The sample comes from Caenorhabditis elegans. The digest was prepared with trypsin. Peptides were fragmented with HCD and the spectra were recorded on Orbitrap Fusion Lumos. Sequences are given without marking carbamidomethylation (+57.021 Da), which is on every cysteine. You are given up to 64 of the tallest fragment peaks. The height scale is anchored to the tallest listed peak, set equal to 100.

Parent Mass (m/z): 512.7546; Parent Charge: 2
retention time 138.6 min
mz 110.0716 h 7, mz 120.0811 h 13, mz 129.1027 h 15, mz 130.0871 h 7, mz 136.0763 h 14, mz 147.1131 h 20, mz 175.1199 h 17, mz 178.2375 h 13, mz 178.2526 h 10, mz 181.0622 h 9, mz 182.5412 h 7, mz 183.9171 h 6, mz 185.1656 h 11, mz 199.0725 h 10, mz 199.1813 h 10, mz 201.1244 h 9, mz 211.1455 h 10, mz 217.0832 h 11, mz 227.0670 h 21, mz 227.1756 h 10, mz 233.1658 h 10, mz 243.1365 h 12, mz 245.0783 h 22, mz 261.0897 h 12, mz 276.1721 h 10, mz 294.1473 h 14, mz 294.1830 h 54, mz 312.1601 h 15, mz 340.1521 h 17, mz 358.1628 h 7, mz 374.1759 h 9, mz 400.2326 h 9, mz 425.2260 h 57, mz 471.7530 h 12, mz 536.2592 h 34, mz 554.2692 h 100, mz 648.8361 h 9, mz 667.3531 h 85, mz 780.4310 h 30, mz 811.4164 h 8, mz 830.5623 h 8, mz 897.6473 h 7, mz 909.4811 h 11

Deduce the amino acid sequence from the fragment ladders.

Precursor (2+) at m/z 512.7546: neutral mass 1023.495 Da.

Beginning at water plus a proton (19.018), read the y ions from the C-terminus:
y1 147.1131: +128.0953 = K
y2 294.1830: +147.0699 = F
y3 425.2260: +131.0430 = M
y4 554.2692: +129.0432 = E
y5 667.3531: +113.0839 = L/I
y6 780.4310: +113.0779 = L/I
MH+ - last y ion: 244.07 = tentatively D + E, or M(+15.99) + P, order unknown

Reading from the N-terminal end, the b series starts at a proton (1.007):
b2 245.0783: +244.0710 = tentatively D + E, or M(+15.99) + P, order unknown
b3 358.1628: +113.0845 = L/I

The steps fix [244.0710 Da]LLEMFK, where a mass stands for residues that they leave open. Any L could be I.

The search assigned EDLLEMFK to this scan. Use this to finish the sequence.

244.0710 = ED (calculated 244.070)
Calculated mass 1023.495 Da; observed 1023.495 Da.

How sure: high
Annotated peaks:
120.0811  immonium F
129.1027  y(1)-H2O
130.0871  y(1)-NH3
147.1131  y(1)
199.1813  internal-LL-CO
217.0832  a(2)
227.0670  b(2)-H2O
227.1756  internal-LL
243.1365  internal-LE
245.0783  b(2)
261.0897  internal-EM
276.1721  y(2)-H2O
294.1830  y(2)
340.1521  b(3)-H2O
358.1628  b(3)
374.1759  internal-LEM
425.2260  y(3)
536.2592  y(4)-H2O
554.2692  y(4)
667.3531  y(5)
780.4310  y(6)